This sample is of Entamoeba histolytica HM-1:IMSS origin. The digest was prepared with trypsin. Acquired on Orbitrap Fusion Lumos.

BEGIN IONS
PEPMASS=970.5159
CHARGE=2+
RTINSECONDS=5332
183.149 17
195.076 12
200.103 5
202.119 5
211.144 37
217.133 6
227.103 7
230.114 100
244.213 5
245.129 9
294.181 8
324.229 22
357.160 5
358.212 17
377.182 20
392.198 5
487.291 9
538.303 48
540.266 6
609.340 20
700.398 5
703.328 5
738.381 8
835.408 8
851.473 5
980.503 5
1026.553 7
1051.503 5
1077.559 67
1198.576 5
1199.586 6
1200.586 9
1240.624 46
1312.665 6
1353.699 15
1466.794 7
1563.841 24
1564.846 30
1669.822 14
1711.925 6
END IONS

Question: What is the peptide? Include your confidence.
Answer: TQFPLIYPELEAPFFK
Confidence in the match: firm

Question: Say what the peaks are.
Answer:
y2 294.181
y4 538.303
y5 609.340
y6 738.381
y7 851.473
y8 980.503
y9 1077.559
y10 1240.624
y11 1353.699
y12 1466.794
y13 1563.841
b2 230.114
b3 377.182
b6 700.398
a2 202.119
int. PL-CO 183.149
int. PL 211.144
int. FP-CO 217.133
int. PE 227.103
int. FP 245.129
int. PLI 324.229
int. FPL 358.212
int. PFF 392.198
int. PLIY 487.291
int. PELEA 540.266
y13 M+1 1564.846

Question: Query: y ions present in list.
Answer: y2, y4, y5, y6, y7, y8, y9, y10, y11, y12 and y13.

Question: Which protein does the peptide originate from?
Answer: Sulfotransferase (EHI_114190, C4M426), residues 57 to 72.